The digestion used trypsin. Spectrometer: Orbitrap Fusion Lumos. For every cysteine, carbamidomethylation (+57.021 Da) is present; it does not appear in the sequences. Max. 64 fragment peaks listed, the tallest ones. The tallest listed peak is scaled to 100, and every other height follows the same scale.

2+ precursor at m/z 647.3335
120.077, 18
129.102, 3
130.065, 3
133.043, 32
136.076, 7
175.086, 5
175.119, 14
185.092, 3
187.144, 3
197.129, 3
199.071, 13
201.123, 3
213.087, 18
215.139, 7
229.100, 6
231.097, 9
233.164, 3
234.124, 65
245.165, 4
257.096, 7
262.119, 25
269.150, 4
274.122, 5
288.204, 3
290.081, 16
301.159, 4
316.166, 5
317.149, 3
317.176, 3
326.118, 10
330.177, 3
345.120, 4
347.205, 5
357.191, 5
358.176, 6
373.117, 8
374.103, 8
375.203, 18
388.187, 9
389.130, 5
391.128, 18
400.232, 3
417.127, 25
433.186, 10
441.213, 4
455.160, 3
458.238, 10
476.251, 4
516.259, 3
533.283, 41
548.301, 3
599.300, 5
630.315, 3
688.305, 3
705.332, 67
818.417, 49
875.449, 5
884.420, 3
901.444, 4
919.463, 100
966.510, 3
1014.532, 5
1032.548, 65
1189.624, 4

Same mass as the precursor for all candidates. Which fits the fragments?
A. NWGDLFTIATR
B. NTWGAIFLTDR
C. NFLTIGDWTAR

The peptide is NFLTIGDWTAR (C). Tally of matched b and y ions: 2 for A, 1 for B and 10 for C.

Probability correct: 99%
Explained peaks: 175.119 -> y1; 187.144 -> internal LT-CO; 197.129 -> internal LT-H2O; 215.139 -> internal LT; 234.124 -> a2; 262.119 -> b2; 330.177 -> y3-NH3; 347.205 -> y3; 357.191 -> b3-H2O; 358.176 -> b3-NH3; 375.203 -> b3; 458.238 -> b4-H2O; 476.251 -> b4; 516.259 -> y4-NH3; 533.283 -> y4; 688.305 -> y6-NH3; 705.332 -> y6; 818.417 -> y7; 919.463 -> y8; 1014.532 -> y9-H2O; 1032.548 -> y9